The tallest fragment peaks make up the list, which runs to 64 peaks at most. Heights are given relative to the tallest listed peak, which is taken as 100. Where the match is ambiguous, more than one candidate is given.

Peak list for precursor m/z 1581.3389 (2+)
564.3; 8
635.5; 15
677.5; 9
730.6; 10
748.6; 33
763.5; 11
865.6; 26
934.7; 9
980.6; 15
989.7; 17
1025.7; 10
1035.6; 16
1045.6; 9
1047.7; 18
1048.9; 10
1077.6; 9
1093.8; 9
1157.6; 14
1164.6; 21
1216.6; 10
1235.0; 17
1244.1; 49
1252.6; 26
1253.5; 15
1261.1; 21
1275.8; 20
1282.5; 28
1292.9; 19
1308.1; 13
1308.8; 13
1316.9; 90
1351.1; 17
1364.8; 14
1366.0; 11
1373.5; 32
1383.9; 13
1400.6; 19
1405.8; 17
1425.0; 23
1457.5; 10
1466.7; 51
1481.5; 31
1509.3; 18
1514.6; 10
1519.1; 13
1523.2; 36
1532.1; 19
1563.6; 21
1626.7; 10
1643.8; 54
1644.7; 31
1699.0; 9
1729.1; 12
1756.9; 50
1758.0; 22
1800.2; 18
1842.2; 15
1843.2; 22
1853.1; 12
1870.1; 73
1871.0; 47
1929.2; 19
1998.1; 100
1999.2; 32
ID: LSLGVENYEDIER(+10)DIIQALDK(+8)AQIGEIV (0.99)
PTMs: a heavy SILAC label on R13 and a heavy SILAC label on K21
Calculated monoisotopic mass: 3160.6622 Da
Precursor error: +0.3 ppm
Explained intensity: 61%
Bonds covered: 16 of 27
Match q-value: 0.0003
Protein: homocysteine desulfhydrase (NWMN_0351, A0A0H3KEB2)
Protein positions: 340-367
Protein's organism: Staphylococcus aureus
Observed mass: 3160.663 Da
Peak assignments: 865.6 y8+; 980.6 y9+ +D; 1093.8 y10+ +L; 1164.6 y11+ +A; 1292.9 y12+ +Q; 1405.8 y13+ +I; 1519.1 y14+ +I; 1800.2 y16+ +R(+10)D; 1929.2 y17+ +E; 1282.5 y22++; 1425.0 y25++ +GVE; 1481.5 y26++ +L; 1643.8 b14+; 1756.9 b15+ +I; 1870.1 b16+ +I; 1998.1 b17+ +Q; 1316.9 b23++; 1373.5 b24++ +I; 1466.7 b26++ +GE; 1523.2 b27++ +I; 1275.8 y12-NH3+; 1216.6 b11-NH3+; 1626.7 b14-NH3+; 1644.7 b14+ M+1; 1758.0 b15+ M+1; 1871.0 b16+ M+1; 1999.2 b17+ M+1

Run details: The material is from Staphylococcus aureus subsp. aureus str. Newman. The sample: strain: Newman; material: cells; medium: chemically defined medium without methionine; treatment: methionine addition after methionine deprivation; dose: 10 mM methionine. The proteins had been digested by trypsin. Fragments were measured at unit resolution, so match them within 0.5 m/z.